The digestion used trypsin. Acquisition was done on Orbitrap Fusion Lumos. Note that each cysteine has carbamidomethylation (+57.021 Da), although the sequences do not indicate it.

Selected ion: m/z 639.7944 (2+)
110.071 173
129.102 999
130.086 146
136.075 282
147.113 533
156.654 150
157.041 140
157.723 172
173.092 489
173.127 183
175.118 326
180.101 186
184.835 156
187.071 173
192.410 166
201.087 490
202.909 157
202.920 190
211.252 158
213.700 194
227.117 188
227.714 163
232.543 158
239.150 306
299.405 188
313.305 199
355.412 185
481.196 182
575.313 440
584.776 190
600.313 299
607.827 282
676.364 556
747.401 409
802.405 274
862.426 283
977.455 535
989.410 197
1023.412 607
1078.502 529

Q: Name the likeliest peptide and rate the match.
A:
1. AETDDATGLTER	0.99

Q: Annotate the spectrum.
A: 173.092 a2 | 175.118 y1 | 201.087 b2 | 575.313 y5 | 676.364 y6 | 747.401 y7 | 862.426 y8 | 977.455 y9 | 1078.502 y10